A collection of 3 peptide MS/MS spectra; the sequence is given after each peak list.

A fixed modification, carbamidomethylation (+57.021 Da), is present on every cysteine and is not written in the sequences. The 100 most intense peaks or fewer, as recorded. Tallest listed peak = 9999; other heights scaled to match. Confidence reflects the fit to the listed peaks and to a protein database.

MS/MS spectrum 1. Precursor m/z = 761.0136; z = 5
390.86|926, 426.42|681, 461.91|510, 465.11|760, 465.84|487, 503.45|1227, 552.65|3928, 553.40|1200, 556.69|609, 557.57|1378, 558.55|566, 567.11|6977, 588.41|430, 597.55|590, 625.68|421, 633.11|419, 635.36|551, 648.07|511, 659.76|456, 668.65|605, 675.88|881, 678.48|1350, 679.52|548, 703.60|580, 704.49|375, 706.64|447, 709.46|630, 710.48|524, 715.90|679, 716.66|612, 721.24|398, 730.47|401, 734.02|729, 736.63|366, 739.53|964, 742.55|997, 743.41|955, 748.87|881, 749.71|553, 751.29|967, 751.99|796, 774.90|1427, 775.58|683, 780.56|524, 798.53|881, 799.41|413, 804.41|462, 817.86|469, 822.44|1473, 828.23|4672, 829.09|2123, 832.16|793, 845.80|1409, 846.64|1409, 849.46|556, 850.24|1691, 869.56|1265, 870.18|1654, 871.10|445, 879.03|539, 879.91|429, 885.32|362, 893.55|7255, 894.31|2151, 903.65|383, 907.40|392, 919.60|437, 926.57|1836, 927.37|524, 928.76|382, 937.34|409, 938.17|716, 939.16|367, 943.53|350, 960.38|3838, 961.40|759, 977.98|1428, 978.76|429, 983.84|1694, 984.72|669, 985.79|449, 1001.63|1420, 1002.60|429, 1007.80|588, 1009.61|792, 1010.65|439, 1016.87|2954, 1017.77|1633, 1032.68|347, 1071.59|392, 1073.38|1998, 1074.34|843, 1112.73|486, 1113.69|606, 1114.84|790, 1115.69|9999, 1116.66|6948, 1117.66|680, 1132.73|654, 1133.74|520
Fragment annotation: {"845.80": "y7", "828.23": "y15^2+", "822.44": "y23^3+", "893.55": "y26^3+ +AAA", "926.57": "y27^3+ +V", "983.84": "y29^3+ +AT", "1016.87": "b24^2+", "1073.38": "b25^2+ +I"}
Candidate: AGAAKPAAAAAATVAAAAAAPKEEIPANKAEAQAWIAAWK picked at isotope +2 - 95%
Share of listed intensity explained: 20%

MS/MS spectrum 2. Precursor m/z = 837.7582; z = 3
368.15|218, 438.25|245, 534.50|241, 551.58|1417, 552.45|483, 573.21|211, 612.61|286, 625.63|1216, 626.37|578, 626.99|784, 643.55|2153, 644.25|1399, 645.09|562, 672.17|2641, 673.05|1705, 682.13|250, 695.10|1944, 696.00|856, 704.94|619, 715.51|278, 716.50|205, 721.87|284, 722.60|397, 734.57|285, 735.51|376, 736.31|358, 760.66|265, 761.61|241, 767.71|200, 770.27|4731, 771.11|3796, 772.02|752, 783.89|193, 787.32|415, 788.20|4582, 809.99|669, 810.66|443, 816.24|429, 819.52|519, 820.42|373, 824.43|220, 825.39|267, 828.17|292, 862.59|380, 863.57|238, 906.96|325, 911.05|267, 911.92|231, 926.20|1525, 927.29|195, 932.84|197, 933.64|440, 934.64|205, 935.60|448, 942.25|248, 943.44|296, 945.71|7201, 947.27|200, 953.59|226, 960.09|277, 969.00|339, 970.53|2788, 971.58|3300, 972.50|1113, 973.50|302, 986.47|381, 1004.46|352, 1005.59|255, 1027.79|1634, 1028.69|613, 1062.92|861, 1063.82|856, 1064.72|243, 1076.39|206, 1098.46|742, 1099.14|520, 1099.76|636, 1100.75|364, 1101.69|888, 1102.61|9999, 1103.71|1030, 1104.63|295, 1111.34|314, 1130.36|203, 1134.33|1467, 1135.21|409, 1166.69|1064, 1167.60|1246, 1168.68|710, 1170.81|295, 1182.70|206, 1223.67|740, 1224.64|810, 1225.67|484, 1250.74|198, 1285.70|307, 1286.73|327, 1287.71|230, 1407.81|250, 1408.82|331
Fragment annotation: {"644.25": "y8", "715.51": "y9 +A", "862.59": "y10 +M[Oxidation]", "933.64": "y11 +A", "1101.69": "y13 +PA", "551.58": "y13^2+", "1285.70": "y15 +PS", "643.55": "y15^2+", "672.17": "y16^2+ +G", "770.27": "y18^2+ +PV", "819.52": "y19^2+ +V", "1062.92": "y24^2+", "970.53": "b11", "1166.69": "b13 +PV", "1223.67": "b14 +G", "1407.81": "b16 +PS", "788.20": "b18^2+ +PA", "438.25": "b6-H2O", "645.09": "y8 isotope", "863.57": "y10 isotope", "934.64": "y11 isotope"}
Candidate: NGAAAAGDKDVPVGPSPAAM[Oxidation]AAAAAAAAK picked at isotope +3 - 90% or N[Deamidated]GAAAAGDKDVPVGPSPAAM[Oxidation]AAAAAAAAK picked at isotope +2 - 5%
Share of listed intensity explained: 30%

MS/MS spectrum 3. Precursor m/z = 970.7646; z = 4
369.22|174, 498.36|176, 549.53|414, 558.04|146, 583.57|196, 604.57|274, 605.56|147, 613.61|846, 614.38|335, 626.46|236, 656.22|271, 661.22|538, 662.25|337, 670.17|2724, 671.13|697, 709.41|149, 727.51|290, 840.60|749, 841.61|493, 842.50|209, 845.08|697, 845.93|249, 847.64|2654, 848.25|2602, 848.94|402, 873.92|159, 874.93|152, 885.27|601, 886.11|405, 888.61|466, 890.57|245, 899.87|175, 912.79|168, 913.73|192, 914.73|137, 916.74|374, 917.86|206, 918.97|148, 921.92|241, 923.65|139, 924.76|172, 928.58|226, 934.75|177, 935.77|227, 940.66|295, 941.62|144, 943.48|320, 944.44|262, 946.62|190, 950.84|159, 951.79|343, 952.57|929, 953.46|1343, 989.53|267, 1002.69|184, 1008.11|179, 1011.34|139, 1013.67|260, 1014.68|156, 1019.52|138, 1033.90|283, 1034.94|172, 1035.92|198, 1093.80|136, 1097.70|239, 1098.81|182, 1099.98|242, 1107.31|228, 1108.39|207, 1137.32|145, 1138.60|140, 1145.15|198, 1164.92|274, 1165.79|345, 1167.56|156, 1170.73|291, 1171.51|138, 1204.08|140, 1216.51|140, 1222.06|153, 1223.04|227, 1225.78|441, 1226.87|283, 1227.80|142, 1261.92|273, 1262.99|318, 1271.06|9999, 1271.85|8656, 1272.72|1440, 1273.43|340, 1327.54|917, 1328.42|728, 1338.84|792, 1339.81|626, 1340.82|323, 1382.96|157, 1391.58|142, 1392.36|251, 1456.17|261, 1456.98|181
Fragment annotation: {"1033.90": "y18^2+", "1107.31": "y19^2+ +F", "1271.06": "y22^2+ +PDD", "847.64": "y22^3+", "1327.54": "y23^2+ +L", "626.46": "b5", "727.51": "b6 +T", "840.60": "b7 +L", "1097.70": "b9 +QE", "1225.78": "b10 +Q", "613.61": "b10^2+", "1338.84": "b11 +L", "670.17": "b11^2+", "841.61": "b7 isotope", "1098.81": "b9 isotope", "1226.87": "b10 isotope", "1339.81": "b11 isotope"}
Candidate: RVIEQTLQEQLPDDFQTAEYLLEHGLLDLVVPR picked at isotope +2 - 90% or RVIEQTLQEQLPDDFQ[Deamidated]TAEYLLEHGLLDLVVPR picked at isotope +1 - 5%
Share of listed intensity explained: 39%

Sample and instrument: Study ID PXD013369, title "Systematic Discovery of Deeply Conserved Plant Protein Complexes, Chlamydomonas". The sample is from Chlamydomonas reinhardtii. Experimental condition: run type: fraction series; strain: UTEX 2337 (cell wall-less); material: whole cells; extract: nuclear extract (CelLytic PN kit); method: size exclusion fractionation (BioSep-SEC-s4000), Orbitrap Fusion; fraction: 27. Proteolytic enzyme: trypsin. Fragment masses are of low resolution, good to about 0.5 m/z.